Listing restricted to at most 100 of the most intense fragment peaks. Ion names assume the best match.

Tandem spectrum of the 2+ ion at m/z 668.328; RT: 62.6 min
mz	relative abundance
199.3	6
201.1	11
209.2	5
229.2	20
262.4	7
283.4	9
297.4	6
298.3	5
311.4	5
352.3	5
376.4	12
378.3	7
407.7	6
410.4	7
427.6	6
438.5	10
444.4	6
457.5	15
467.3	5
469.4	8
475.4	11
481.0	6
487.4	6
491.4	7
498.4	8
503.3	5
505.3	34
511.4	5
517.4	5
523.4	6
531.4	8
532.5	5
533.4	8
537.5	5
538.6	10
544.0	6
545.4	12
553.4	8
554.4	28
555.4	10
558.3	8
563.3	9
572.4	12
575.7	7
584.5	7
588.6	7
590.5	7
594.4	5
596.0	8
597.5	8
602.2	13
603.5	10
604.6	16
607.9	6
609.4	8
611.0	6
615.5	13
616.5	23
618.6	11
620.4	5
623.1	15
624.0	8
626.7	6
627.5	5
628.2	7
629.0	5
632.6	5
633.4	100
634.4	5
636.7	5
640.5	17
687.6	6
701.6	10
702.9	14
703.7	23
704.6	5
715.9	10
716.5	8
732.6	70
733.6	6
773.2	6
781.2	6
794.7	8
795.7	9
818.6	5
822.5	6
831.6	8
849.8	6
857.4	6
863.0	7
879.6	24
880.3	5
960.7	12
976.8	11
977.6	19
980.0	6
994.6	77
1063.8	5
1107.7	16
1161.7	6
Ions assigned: 201.1 -> a2; 229.2 -> b2; 262.4 -> y2; 376.4 -> y3; 457.5 -> b4; 487.4 -> y4-18; 505.3 -> y4; 554.4 -> y9^2; 604.6 -> b5; 615.5 -> y5-18; 616.5 -> y5-17; 633.4 -> y5; 634.4 -> y5 iso1; 703.7 -> b6; 704.6 -> b6 iso1; 732.6 -> y6; 733.6 -> y6 iso1; 831.6 -> b7; 879.6 -> y7; 960.7 -> b8; 977.6 -> y8-17; 994.6 -> y8; 1107.7 -> y9; 1161.7 -> b10
Best candidate: DLIDFVQENSR, 0.99
Modifications: none; Molecular formula: C57H90N16O21; Monoisotopic mass: 1334.6466 Da; Backbone bonds with an ion: 9 of 10; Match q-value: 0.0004; Species: Drosophila melanogaster; Observed mass: 1334.641 Da; Residues the ladder does not order: D1-L2

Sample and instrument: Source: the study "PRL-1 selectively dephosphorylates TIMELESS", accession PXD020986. Source organism: Drosophila melanogaster. S2 cells transfected with kinases, tagged TIM/PER and PRL-1 or PRL-1 dsRNA; copper induction, MG132 and cycloheximide; immunoprecipitation, SDS-PAGE band excision, in-gel digestion; LTQ Orbitrap Elite phosphosite identification (Proteome Discoverer msf results). Experimental condition: strain: S2; material: cells, immunoprecipitated gel band. Cleaved with trypsin. Fragmentation by CID; spectra measured on LTQ Orbitrap Elite. Fragments were measured at unit resolution, so match them within 0.5 m/z.